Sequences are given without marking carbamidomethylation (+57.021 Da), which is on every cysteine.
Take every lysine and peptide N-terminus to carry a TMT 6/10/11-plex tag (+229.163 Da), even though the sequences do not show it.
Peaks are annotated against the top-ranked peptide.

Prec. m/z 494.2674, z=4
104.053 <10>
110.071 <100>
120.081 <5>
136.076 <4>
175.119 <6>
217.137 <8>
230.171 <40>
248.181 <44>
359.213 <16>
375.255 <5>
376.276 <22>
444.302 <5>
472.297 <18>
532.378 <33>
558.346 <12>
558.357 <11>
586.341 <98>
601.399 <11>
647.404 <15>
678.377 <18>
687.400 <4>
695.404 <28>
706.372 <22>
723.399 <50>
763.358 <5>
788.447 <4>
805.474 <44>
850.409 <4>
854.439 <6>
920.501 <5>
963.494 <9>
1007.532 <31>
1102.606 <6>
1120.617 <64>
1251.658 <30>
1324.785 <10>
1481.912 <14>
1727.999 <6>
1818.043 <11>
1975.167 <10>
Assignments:
376.276  y1 +K
532.378  y2 +R
647.404  y3 +N[Deamidated]
805.474  y5 +TG
920.501  y6 +D
1007.532  y7 +S
1120.617  y8 +L
1251.658  y9 +M
359.213  b1 +E
472.297  b2 +L
586.341  b3 +N
723.399  b4 +H
854.439  b5 +M
687.400  y4-NH3
788.447  y5-NH3
1102.606  y8-H2O
706.372  b4-NH3
444.302  a2
558.346  a3
695.404  a4
104.053  imm M
110.071  imm H
230.171  intact tag
Plausible peptides:
1) ELNHMLSDTGN[Deamidated]RK (0.99)
Chemical formula: C77[13C]8H142N22[15N]2O27S
Intensity explained: 79%
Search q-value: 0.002
From protein: Protein S100-A16 (S100A16, Q96FQ6)
Position in protein: 45-57
Taxon: Homo sapiens
Observed mass: 1973.040 Da
Residues the ladder does not order: T9-G10

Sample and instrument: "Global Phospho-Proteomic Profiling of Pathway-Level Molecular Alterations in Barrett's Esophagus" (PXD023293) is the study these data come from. Source organism: Homo sapiens. Sample conditions: material: esophageal biopsy; multiplexed: Barrett's esophagus, paired adjacent normal and non-Barrett's control biopsies. The digest was prepared with trypsin. The instrument used was Q Exactive HF-X. The peak lists were processed by MaxQuant, which moves fragments of known charge to their 1+ m/z.